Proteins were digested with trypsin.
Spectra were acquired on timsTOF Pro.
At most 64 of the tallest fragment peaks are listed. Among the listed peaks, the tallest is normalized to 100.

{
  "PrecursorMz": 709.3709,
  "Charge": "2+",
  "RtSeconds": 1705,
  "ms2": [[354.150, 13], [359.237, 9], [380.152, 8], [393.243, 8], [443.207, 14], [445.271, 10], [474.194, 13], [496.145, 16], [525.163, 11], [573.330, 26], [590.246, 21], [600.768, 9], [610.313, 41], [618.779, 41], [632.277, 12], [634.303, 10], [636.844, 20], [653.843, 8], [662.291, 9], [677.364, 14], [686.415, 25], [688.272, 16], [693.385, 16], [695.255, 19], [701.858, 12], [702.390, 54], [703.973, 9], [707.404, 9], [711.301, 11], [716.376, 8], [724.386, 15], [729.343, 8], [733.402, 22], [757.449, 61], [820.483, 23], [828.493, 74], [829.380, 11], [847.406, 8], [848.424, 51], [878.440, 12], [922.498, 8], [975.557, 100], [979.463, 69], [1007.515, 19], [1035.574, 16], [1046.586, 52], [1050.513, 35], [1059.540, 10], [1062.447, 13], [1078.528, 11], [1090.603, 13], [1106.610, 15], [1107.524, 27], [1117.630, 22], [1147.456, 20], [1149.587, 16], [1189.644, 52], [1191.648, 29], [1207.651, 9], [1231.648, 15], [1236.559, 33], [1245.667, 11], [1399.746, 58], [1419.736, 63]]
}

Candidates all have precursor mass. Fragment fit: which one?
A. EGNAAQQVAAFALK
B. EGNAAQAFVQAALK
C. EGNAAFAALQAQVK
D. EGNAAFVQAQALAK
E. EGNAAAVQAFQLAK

Answer: C, EGNAAFAALQAQVK. Matched b and y ions: 3 for A, 3 for B, 9 for C, 5 for D and 3 for E.

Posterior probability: 98%
Peaks accounted for: y9 975.557, y8 828.493, y7 757.449, y10 1046.586, y5 573.330, y6 686.415, y11 1117.630, b6 590.246, y12 1231.648, y4 445.271